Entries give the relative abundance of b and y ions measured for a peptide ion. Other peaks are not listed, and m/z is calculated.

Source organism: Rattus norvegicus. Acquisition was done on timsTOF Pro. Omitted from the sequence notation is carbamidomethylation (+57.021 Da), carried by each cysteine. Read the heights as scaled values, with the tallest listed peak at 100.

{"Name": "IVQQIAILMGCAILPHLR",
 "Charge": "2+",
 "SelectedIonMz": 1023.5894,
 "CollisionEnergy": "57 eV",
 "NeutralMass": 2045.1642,
 "MZ": [288.20, 341.22, 425.26, 469.28, 522.31, 582.36, 635.40, 653.40, 748.48, 766.48, 819.52, 1010.61, 1036.57, 1167.61, 1280.70, 1298.70, 1393.78, 1464.82, 1577.90],
 "i": [75, 72, 37, 100, 59, 67, 95, 46, 8, 43, 49, 40, 43, 57, 42, 36, 35, 41, 20],
 "annotation": ["y2+", "b3+", "y3+", "b4+", "y4+", "b5+", "y5+", "b6+", "y6+", "b7+", "y7+", "b9+", "y9+", "y10+", "y11+", "b12+", "y12+", "y13+", "y14+"]}

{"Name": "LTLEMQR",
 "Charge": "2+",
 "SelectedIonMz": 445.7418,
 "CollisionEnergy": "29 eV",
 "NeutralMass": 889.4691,
 "MZ": [434.22, 563.26, 588.31, 676.34, 777.39],
 "i": [20, 56, 37, 100, 42],
 "annotation": ["y3+", "y4+", "b5+", "y5+", "y6+"]}

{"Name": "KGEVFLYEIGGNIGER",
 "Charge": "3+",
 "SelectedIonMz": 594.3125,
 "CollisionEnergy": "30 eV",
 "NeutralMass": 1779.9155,
 "MZ": [304.16, 361.18, 414.23, 474.27, 561.30, 568.80, 588.31, 645.33, 674.39, 702.35, 815.44, 837.45, 944.48, 966.49, 1079.58, 1136.60],
 "i": [41, 84, 63, 100, 8, 45, 19, 49, 20, 90, 45, 41, 67, 39, 8, 39],
 "annotation": ["y2+", "y3+", "b4+", "y4+", "b5+", "b10++", "y5+", "y6+", "b6+", "y7+", "y8+", "b7+", "y9+", "b8+", "b9+", "b10+"]}

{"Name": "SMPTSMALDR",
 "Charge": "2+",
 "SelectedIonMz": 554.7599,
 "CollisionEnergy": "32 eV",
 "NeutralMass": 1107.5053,
 "MZ": [417.18, 474.27, 605.31, 692.34, 793.39, 890.44],
 "i": [32, 43, 56, 71, 66, 100],
 "annotation": ["b4+", "y4+", "y5+", "y6+", "y7+", "y8+"]}

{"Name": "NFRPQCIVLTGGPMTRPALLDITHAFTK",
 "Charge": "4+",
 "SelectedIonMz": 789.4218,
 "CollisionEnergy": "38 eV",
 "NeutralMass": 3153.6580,
 "MZ": [248.16, 352.69, 395.23, 402.18, 409.23, 418.22, 458.73, 466.27, 508.26, 515.27, 523.29, 564.80, 603.32, 615.33, 615.35, 643.33, 672.35, 704.37, 792.45, 803.36, 817.46, 906.50, 916.45, 932.48, 935.01, 963.50, 963.52, 1014.04, 1015.51, 1055.56, 1070.58, 1112.10, 1120.12, 1128.60, 1169.61, 1229.65, 1286.67, 1326.74, 1343.69],
 "i": [30, 40, 24, 24, 55, 28, 38, 27, 29, 38, 25, 36, 23, 28, 18, 17, 3, 13, 30, 100, 39, 27, 79, 16, 19, 44, 23, 38, 20, 24, 67, 16, 45, 3, 17, 4, 26, 18, 13],
 "annotation": ["y2+", "y6++", "y3+", "b6++", "y7++", "b3+", "b7++", "y4+", "b8++", "b4+", "y9++", "b9++", "y5+", "b10++", "y11++", "b5+", "b12++", "y6+", "y14++", "b6+", "y7+", "y16++", "b7+", "y8+", "y17++", "b17++", "y18++", "y19++", "b8+", "b19++", "y20++", "b20++", "y21++", "b9+", "b21++", "b10+", "b11+", "y12+", "b12+"]}

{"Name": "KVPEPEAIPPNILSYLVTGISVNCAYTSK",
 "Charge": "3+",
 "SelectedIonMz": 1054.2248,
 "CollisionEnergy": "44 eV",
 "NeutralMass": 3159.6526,
 "MZ": [498.26, 824.95, 843.37, 864.48, 942.43, 981.55, 1029.47, 1066.60, 1142.55, 1149.10, 1300.62],
 "i": [49, 100, 65, 50, 65, 79, 12, 88, 32, 94, 56],
 "annotation": ["y4+", "b15++", "y7+", "b8+", "y8+", "b18++", "y9+", "b20++", "y10+", "y21++", "y12+"]}

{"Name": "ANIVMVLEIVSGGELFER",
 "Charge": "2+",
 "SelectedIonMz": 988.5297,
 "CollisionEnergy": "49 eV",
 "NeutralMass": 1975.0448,
 "MZ": [299.17, 398.24, 451.23, 529.28, 564.31, 628.35, 741.43, 750.38, 807.40, 870.48, 894.43, 983.56, 993.50, 1106.58, 1169.66, 1235.63, 1348.71, 1447.78],
 "i": [50, 58, 77, 44, 100, 20, 62, 10, 66, 50, 58, 39, 43, 50, 8, 48, 21, 18],
 "annotation": ["b3+", "b4+", "y3+", "b5+", "y4+", "b6+", "b7+", "y6+", "y7+", "b8+", "y8+", "b9+", "y9+", "y10+", "b11+", "y11+", "y12+", "y13+"]}

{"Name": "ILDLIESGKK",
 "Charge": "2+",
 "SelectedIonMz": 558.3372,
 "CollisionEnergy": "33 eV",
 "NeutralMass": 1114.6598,
 "MZ": [227.18, 275.21, 332.23, 342.20, 419.26, 455.29, 548.30, 568.37, 661.39, 697.41, 774.47, 841.47, 889.50, 1002.58],
 "i": [11, 17, 17, 42, 13, 22, 47, 12, 33, 8, 39, 3, 100, 47],
 "annotation": ["b2+", "y2+", "y3+", "b3+", "y4+", "b4+", "y5+", "b5+", "y6+", "b6+", "y7+", "b8+", "y8+", "y9+"]}